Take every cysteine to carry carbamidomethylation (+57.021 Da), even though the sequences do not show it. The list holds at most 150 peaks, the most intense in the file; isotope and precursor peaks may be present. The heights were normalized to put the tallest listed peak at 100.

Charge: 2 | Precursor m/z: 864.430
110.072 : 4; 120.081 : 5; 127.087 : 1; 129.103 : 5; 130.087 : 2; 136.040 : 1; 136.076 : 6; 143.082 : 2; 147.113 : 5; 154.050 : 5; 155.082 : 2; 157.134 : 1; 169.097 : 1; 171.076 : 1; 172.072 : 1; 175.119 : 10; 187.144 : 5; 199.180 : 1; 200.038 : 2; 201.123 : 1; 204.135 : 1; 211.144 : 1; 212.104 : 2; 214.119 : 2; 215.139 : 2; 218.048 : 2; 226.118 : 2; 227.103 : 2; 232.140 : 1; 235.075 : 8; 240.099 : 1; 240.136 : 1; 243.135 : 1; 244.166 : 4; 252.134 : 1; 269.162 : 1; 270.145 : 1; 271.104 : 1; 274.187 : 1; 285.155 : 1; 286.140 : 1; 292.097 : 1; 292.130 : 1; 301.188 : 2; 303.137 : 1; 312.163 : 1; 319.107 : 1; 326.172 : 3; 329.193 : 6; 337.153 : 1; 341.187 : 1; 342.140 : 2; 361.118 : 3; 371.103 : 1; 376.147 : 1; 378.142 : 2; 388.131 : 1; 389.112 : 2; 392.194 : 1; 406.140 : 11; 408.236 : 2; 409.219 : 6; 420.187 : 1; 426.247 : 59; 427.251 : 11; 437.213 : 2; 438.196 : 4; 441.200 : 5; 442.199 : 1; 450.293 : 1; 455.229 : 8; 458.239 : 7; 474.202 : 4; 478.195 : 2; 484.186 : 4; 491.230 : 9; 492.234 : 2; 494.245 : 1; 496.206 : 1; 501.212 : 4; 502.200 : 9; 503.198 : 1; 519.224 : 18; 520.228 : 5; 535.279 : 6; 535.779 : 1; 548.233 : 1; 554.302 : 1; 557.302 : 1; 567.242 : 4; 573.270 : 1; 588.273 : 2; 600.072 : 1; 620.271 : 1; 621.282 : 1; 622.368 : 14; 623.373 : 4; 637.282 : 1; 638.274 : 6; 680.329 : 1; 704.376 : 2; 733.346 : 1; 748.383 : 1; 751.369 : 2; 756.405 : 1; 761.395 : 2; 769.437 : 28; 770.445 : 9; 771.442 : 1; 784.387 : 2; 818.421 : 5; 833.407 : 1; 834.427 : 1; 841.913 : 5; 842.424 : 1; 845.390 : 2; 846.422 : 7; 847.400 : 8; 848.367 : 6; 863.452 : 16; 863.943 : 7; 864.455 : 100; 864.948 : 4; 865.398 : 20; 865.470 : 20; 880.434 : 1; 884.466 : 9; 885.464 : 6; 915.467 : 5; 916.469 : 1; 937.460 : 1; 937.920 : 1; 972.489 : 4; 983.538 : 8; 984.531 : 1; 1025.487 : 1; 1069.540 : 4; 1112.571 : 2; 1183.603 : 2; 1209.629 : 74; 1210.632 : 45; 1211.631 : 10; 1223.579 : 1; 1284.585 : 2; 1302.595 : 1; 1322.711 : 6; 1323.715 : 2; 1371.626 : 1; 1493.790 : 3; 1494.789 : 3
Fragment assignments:
1209.629  y11+
426.247  y4+
1210.632  y11+ 13C
769.437  y7+
519.224  b5+
622.368  y6+
427.251  y4+ 13C
406.140  b4+
175.119  y1+
1211.631  y11+ 13C2
884.466  y8+
770.445  y7+ 13C
491.230  a5+
502.200  b5-NH3+
455.229  b5-CH4SO+
983.538  y9+
235.075  b2+
885.464  y8+ 13C
329.193  y3+
409.219  y4-NH3+
1322.711  y12+
441.200  internal PEVD
120.081  immonium F
520.228  b5+ 13C
501.212  b5-H2O+
623.373  y6+ 13C
326.172  internal PEV
1493.790  y14+
1494.789  y14+ 13C
227.103  internal PE
1112.571  y10+
389.112  b4-NH3+
1323.715  y12+ 13C
492.234  a5+ 13C
155.082  internal PG
378.142  a4+
408.236  y4-H2O+
342.140  b4-CH4SO+
1284.585  b12-H2O+
388.131  b4-H2O+
1302.595  b12+
292.097  b3+
285.155  internal GNL
232.140  y2+
771.442  y7+ 13C2
171.076  b2-CH4SO+
172.072  internal GN
312.163  y3-NH3+
252.134  internal PPG
127.087  internal PG-CO
319.107  internal M(+15.99)GN
211.144  internal LP
Candidate: SM(+15.99)GNLPEVDFPVPPGR
Probability: 0.99
PTMs: oxidation on M2
Chemical formula: C76H118N20O24S
Theoretical neutral mass: 1726.8349 Da
Intensity explained: 54%
From protein: POC1 centriolar protein homolog A (POC1A, Q8NBT0)
Protein positions: 323-338
Protein's organism: Homo sapiens
Measured neutral mass: 1726.845 Da

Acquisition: Origin (species): Homo sapiens. The method of fragmentation was HCD.